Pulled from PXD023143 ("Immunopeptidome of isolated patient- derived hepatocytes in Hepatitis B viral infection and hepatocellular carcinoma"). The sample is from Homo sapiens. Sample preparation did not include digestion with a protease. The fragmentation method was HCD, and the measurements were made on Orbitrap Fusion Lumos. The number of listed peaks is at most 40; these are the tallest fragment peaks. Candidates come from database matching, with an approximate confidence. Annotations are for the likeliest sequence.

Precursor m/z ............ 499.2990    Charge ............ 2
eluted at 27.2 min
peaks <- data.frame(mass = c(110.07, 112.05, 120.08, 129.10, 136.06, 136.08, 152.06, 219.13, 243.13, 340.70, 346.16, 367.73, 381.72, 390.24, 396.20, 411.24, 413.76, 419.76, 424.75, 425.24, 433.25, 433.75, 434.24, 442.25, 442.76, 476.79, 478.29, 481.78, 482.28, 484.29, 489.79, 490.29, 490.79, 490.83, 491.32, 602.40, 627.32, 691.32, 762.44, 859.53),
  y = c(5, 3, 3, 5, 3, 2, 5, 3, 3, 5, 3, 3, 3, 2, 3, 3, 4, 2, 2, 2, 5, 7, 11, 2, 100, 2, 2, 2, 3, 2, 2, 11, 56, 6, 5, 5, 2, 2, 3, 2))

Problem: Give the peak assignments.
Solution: 490.79 = precursor-NH3++, 490.29 = precursor-H2O++, 433.75 = b7++, 340.70 = b5++, 602.40 = y5, 396.20 = b3, 219.13 = y2, 381.72 = b6-NH3++, 762.44 = b6-NH3, 425.24 = b7-NH3++, 390.24 = b6++, 424.75 = b7-H2O++

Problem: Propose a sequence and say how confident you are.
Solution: [-17.0265]-QQRKRVSL [0.98]